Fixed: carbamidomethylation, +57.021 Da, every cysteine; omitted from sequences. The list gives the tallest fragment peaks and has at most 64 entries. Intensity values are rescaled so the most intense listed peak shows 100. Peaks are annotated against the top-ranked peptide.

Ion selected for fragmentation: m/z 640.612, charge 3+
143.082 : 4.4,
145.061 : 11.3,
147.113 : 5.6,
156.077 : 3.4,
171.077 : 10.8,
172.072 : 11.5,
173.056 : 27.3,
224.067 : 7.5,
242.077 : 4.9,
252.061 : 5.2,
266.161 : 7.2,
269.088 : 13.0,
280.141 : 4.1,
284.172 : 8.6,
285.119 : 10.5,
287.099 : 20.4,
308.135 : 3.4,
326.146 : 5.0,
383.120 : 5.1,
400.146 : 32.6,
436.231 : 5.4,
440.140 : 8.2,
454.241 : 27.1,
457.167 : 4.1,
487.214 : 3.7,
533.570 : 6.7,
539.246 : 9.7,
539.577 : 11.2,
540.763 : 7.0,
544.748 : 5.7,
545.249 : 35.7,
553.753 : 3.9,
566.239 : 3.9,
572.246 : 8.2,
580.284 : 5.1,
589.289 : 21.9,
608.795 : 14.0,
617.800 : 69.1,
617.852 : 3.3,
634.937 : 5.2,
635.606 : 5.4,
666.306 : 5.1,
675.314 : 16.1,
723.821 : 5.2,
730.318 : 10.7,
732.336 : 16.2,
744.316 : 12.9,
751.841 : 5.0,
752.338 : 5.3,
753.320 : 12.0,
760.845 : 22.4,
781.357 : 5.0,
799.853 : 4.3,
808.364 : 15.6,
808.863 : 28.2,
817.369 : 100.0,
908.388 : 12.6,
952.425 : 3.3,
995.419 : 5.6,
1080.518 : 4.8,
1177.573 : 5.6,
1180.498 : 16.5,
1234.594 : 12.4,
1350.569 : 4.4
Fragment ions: 147.113: y1; 284.172: y2; 454.241: y4; 1080.518: y10; 540.763: y10++; 1177.573: y11; 589.289: y11++; 1234.594: y12; 617.800: y12++; 675.314: y13++; 732.336: y14++; 760.845: y15++; 817.369: y16++; 545.249: y16+++; 173.056: b2; 287.099: b3; 400.146: b4; 457.167: b5; 266.161: y2-H2O; 436.231: y4-H2O; 580.284: y11-H2O++; 608.795: y12-H2O++; 666.306: y13-H2O++; 723.821: y14-NH3++; 751.841: y15-H2O++; 752.338: y15-NH3++; 808.364: y16-H2O++; 808.863: y16-NH3++; 269.088: b3-H2O; 383.120: b4-NH3; 440.140: b5-NH3; 145.061: a2; 634.937: p-NH3+++; 143.082: P[Oxidation]G-CO internal; 171.077: P[Oxidation]G internal; 172.072: GN internal; 285.119: GNP[Oxidation] internal; 308.135: P[Oxidation]GH internal
First choice: DGNP[Oxidation]GNDGPP[Oxidation]GRDGQP[Oxidation]GHK
Est. probability: 75%
Could also be: none of these (25%)
Neutral mass: 1918.814 Da

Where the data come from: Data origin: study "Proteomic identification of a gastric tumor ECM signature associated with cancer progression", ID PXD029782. The analysed material came from Homo sapiens. Experimental condition: material: normal distant gastric mucosa ECM (decellularized); clinical group: gastric adenocarcinoma patient. Digestion was done with trypsin. How were the spectra acquired? On Q Exactive, using HCD.